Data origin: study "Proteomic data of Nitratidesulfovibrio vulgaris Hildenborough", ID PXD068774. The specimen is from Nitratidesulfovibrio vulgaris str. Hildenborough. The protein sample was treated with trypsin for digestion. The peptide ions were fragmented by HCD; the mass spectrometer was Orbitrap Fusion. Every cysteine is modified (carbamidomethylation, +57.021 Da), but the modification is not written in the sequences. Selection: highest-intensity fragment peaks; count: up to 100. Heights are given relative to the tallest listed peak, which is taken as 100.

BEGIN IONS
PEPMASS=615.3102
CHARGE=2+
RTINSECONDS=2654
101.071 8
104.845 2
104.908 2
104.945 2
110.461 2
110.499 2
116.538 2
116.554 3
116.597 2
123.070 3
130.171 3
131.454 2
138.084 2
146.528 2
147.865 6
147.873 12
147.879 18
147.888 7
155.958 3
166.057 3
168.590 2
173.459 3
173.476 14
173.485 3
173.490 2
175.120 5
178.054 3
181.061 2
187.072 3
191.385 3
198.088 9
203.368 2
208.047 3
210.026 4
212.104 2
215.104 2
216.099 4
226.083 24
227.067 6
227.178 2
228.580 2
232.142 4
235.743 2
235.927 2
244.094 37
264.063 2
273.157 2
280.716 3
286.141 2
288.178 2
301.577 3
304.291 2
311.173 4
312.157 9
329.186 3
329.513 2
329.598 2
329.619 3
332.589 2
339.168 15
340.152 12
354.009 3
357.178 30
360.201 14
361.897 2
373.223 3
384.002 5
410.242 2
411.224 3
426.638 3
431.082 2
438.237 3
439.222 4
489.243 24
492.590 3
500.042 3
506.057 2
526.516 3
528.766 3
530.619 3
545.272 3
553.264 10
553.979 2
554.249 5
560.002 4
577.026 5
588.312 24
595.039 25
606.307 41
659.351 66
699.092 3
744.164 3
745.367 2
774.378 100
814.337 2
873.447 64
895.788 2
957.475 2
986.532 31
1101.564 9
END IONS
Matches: {"QDIVDAVEQGR": "99%"}
Calculated mass: 1228.6048 Da; Error: +0.9 ppm; Matched intensity: 67%; Cleavages seen: 10 of 10; Taxon: Nitratidesulfovibrio vulgaris; Measured neutral mass: 1228.606 Da
Annotated peaks: 101.07 a(1), 175.12 y(1), 187.07 int DA, 215.10 int VD, 216.10 a(2), 226.08 b(2)-H2O, 227.07 b(2)-NH3, 232.14 y(2), 244.09 b(2), 286.14 int VDA, 329.19 a(3), 339.17 b(3)-H2O, 340.15 b(3)-NH3, 357.18 b(3), 360.20 y(3), 438.24 b(4)-H2O, 439.22 b(4)-NH3, 489.24 y(4), 553.26 b(5)-H2O, 554.25 b(5)-NH3, 588.31 y(5), 606.31 precursor-H2O++, 659.35 y(6), 774.38 y(7), 873.45 y(8), 986.53 y(9), 1101.56 y(10)